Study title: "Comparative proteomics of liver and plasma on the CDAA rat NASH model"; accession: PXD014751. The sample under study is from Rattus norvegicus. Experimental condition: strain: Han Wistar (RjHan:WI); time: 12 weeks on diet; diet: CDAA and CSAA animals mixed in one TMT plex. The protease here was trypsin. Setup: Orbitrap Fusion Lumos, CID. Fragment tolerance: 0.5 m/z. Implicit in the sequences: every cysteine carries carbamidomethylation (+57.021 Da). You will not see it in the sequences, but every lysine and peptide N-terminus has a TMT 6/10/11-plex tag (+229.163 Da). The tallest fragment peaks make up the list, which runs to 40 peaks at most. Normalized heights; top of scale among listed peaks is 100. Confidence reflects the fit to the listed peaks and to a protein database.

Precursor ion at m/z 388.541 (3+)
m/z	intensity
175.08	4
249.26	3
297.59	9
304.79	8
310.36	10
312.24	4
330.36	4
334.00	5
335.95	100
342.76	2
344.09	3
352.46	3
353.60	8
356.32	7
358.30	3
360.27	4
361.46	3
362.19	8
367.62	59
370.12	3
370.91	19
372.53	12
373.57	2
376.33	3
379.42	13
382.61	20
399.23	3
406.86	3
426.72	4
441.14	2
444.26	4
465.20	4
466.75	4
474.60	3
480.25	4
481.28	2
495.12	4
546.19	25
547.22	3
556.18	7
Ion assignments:
- y1+, 175.08
- y3+, 441.14
- y4+, 556.18
- y6++, 399.23
- b2+, 480.25
- b3++, 304.79
- b4++, 362.19
- b5++, 426.72
- prec-H2O+++, 382.61
Proposed peptide: HLQDEHR
Confidence in the match: 99%
Share of listed intensity explained: 16%
Cleavages seen: 6 of 6
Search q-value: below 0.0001
Order not shown by the fragments: none